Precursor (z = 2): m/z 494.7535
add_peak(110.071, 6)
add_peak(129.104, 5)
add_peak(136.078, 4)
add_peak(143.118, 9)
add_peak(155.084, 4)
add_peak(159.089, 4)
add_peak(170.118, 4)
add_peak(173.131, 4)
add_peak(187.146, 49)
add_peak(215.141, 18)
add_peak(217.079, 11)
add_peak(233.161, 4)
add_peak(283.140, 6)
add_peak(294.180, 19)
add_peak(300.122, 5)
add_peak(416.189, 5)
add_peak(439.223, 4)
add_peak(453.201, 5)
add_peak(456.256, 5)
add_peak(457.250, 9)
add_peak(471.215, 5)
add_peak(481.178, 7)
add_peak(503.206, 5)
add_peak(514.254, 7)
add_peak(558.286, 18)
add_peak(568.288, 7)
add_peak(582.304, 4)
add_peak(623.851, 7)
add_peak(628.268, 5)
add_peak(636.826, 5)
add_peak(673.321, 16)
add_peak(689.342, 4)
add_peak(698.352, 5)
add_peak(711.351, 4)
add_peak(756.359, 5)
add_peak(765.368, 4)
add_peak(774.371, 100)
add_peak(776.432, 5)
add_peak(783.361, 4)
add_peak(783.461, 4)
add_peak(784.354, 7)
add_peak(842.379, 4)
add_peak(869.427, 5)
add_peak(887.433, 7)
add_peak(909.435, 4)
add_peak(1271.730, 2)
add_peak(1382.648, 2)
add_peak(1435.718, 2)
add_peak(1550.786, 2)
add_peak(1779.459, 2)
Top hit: TLTDTYFK
Probability correct: 0.99
Other contenders: none close
Modified residues: none | Elemental formula: C46H69N9O15 | Theoretical neutral mass: 987.4913 Da | Matched intensity: 60% | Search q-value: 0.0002 | Neutral mass: 987.492 Da | Residues the ladder does not order: none
Peak identities: y2 +FK at 294.180 | y3 +Y at 457.250 | y4 +T at 558.286 | y5 +D at 673.321 | y6 +T at 774.371 | y7 +L at 887.433 | b2 +TL at 215.141 | b7 at 842.379 | y6-H2O at 756.359 | y7-H2O at 869.427 | b5-H2O at 514.254 | a2 at 187.146 | imm Y at 136.078

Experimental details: Organism of origin: Cyprinus carpio. Experimental condition: material: skin mucus; treatment: non-exposed control; group: non-exposed control. The protease here was trypsin. Instrument used: TripleTOF 5600.